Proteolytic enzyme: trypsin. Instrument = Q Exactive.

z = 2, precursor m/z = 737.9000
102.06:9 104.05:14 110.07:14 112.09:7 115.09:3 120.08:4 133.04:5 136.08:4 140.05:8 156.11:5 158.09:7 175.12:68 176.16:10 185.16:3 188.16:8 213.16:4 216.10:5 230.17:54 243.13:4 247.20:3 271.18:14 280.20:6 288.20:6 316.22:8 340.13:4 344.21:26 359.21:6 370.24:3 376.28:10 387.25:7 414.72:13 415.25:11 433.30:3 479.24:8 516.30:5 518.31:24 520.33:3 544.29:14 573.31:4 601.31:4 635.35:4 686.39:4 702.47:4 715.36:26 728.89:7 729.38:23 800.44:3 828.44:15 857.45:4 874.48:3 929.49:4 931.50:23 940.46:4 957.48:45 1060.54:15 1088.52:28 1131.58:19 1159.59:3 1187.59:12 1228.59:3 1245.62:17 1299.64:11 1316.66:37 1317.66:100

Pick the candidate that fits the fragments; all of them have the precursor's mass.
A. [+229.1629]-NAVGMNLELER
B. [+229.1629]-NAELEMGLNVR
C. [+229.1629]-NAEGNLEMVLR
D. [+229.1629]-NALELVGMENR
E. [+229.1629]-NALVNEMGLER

It is C, [+229.1629]-NAEGNLEMVLR. Looking at matched b and y ions, we get 5 for A, 7 for B, 16 for C, 5 for D and 5 for E.

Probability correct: 0.99
Fragment ions: {"y1+": 175.12, "intact tag": 230.17, "b7+": 957.48, "b8+": 1088.52, "b5+": 715.36, "b1+": 344.21, "y4+": 518.31, "y8+": 931.50, "prec-NH3++": 729.38, "y10+": 1131.58, "b6+": 828.44, "y9+": 1060.54, "imm. M": 104.05, "b3+": 544.29, "y2-NH3+": 271.18, "b9+": 1187.59, "b2+": 415.25, "imm. E": 102.06, "a1+": 316.22, "imm. R-NH3": 112.09, "a2+": 387.25, "prec-H2O++": 728.89, "y1-NH3+": 158.09, "y2+": 288.20, "a3+": 516.30, "b4+": 601.31, "internal-VL": 213.16, "y7-NH3+": 857.45, "a7+": 929.49, "internal-LE": 243.13, "b7-NH3+": 940.46, "y3-NH3+": 370.24, "a6+": 800.44, "a9+": 1159.59, "internal-VL-CO": 185.16, "y7+": 874.48}